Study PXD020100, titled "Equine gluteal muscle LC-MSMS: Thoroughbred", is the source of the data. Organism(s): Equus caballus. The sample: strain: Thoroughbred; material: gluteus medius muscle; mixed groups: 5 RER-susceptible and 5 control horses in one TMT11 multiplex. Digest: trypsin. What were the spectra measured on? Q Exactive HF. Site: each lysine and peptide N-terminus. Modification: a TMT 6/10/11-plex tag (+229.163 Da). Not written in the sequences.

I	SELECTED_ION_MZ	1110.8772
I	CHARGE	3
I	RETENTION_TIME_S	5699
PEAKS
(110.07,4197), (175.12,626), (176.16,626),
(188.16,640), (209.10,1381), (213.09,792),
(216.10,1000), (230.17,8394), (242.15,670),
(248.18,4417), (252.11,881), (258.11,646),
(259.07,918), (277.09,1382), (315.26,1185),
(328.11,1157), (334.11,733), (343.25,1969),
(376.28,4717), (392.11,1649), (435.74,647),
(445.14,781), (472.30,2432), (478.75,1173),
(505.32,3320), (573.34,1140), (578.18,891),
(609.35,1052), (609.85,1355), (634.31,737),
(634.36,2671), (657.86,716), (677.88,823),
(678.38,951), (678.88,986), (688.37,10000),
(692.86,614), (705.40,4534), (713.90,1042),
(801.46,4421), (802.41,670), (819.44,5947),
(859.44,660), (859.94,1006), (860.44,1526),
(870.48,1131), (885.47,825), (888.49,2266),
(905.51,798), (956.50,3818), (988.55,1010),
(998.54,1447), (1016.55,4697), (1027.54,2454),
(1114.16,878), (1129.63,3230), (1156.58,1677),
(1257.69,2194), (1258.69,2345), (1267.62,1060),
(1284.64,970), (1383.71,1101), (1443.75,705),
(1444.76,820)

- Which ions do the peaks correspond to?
  376.28 -> y1 | 505.32 -> y2 | 634.36 -> y3 | 705.40 -> y4 | 819.44 -> y5 | 956.50 -> y6 | 478.75 -> y6++ | 1027.54 -> y7 | 1156.58 -> y8 | 1284.64 -> y9 | 1383.71 -> y10 | 343.25 -> b1 | 472.30 -> b2 | 573.34 -> b3 | 688.37 -> b4 | 801.46 -> b5 | 888.49 -> b6 | 1016.55 -> b7 | 1129.63 -> b8 | 1257.69 -> b9 | 1443.75 -> b11 | 802.41 -> y5-NH3 | 1267.62 -> y9-NH3 | 634.31 -> y9-NH3++ | 870.48 -> b6-H2O | 998.54 -> b7-H2O | 315.26 -> a1 | 988.55 -> a7 | 209.10 -> int. AH | 216.10 -> int. SQ | 242.15 -> int. QL | 252.11 -> int. HN | 258.11 -> int. QE | 259.07 -> int. EM(+15.99)-H2O | 277.09 -> int. EM(+15.99) | 334.11 -> int. GEM(+15.99) | 392.11 -> int. M(+15.99)ED | 110.07 -> H immonium | 230.17 -> intact tag | 1258.69 -> b9 isotope | 1444.76 -> b11 isotope

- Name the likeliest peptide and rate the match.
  {"LETDISQLQGEM(+15.99)EDIVQEAHNAEEK": 0.99}

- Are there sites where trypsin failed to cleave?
  Missed cleavages: none.

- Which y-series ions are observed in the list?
  y1, y2, y3, y4, y5, y6, y7, y8, y9 and y10.